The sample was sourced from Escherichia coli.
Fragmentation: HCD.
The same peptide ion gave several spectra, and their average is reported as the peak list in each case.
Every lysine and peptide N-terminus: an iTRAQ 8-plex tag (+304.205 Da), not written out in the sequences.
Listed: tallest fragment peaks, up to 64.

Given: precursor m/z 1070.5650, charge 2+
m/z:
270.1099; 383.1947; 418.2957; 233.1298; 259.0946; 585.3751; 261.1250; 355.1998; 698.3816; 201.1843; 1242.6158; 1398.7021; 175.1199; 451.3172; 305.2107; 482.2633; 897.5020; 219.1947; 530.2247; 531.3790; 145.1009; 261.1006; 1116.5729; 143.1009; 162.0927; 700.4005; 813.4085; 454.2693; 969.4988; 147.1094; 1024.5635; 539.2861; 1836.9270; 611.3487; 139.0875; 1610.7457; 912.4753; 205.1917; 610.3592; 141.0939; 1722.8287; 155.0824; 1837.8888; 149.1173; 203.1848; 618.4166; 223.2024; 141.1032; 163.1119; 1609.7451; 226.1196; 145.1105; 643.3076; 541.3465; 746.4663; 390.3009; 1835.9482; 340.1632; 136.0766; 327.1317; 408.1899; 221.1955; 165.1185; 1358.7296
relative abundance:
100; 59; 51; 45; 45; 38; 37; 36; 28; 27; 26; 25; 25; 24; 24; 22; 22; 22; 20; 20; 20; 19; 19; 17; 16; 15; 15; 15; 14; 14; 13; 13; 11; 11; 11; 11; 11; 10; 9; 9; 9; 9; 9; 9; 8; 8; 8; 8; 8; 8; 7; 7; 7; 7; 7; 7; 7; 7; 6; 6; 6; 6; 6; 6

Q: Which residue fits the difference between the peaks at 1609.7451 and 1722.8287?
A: Gap 113.0836: leucine or isoleucine (L/I), residue mass 113.0841.

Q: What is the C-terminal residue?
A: Arginine (R).

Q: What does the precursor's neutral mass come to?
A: Neutral mass: 2139.115 Da; formula: (m/z − 1.00728) × 2.

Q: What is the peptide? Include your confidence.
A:
1. LLSQYDFPGDDTPIVR	99%

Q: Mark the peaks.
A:
y(1) +R 175.1199
y(5) 585.3751
y(6) +D 700.4005
y(9) +PGD 969.4988
y(10) +F 1116.5729
y(14) 1609.7451
y(15) +L 1722.8287
b(1) +L 418.2957
b(2) +L 531.3790
b(3) +S 618.4166
b(4) +Q 746.4663
b(6) +YD 1024.5635
a(1) 390.3009
PGD internal 270.1099
immonium Y 136.0766
intact tag 305.2107
y(14) 13C 1610.7457

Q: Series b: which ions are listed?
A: b1, b2, b3, b4 and b6.

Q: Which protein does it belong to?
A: Elongation factor Tu 2 (tufB, P0CE48), residues 157 to 172 (shared; other genes: 1).